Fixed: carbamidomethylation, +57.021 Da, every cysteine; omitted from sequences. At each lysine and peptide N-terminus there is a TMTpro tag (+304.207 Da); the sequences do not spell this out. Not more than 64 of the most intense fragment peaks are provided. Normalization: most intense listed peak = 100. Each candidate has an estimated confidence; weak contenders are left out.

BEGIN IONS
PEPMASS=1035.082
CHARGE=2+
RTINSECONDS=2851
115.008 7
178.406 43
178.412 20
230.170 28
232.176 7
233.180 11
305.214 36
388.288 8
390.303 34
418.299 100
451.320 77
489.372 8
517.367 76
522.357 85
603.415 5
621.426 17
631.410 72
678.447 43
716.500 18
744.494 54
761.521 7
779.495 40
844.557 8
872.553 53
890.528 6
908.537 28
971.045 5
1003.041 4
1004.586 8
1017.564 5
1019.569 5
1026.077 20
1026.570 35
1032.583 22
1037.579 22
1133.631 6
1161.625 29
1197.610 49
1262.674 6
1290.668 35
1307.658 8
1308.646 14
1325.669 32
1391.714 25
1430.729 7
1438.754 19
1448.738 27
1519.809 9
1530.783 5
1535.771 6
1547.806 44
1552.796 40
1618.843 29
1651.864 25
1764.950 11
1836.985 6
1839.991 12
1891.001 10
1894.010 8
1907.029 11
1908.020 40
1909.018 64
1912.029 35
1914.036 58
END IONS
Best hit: LVNLQCEETGVAK
How sure: almost certain
Mods: only the fixed ones
Calculated monoisotopic mass: 2068.1484 Da
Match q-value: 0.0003
From protein: Protocadherin Fat 1 (FAT1, Q14517)
Residues: 669-681
Measured neutral mass: 2068.149 Da
Interpreted peaks: {"b1": 418.30, "y2": 522.36, "y1": 451.32, "b2": 517.37, "b3": 631.41, "b4": 744.49, "b5": 872.55, "y8": 1197.61, "b11": 1547.81, "y4": 678.45, "y5": 779.50, "y11": 1552.80, "intact tag": 305.21, "b8": 1290.67, "precursor-NH3++": 1026.57, "a1": 390.30, "y9": 1325.67, "b7": 1161.63, "b12": 1618.84, "y6": 908.54, "b10": 1448.74, "y12": 1651.86, "b9": 1391.71, "b6": 1032.58, "y7": 1037.58, "precursor-H2O++": 1026.08, "y10": 1438.75, "a4": 716.50, "y3": 621.43, "y9-NH3": 1308.65, "a11": 1519.81, "a2": 489.37, "a6": 1004.59, "y9-H2O": 1307.66, "a5": 844.56, "b10-H2O": 1430.73, "a7": 1133.63, "a8": 1262.67, "y6-H2O": 890.53, "y11-NH3": 1535.77, "y7-H2O": 1019.57, "b11-NH3": 1530.78, "a3": 603.42}

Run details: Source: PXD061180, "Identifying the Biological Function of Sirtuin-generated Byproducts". This one is from Homo sapiens. Sample conditions: strain: HCT116; material: cell lysate; extract: soluble fraction after 48-58 °C heat gradient; multiplexed treatments: water control, O-acetyl-ADP-ribose, ADP-ribose, nicotinamide, NAD, AMP (1 mM each). For digestion, trypsin was used. Fragmentation was carried out by HCD, with Orbitrap Fusion Lumos as the instrument.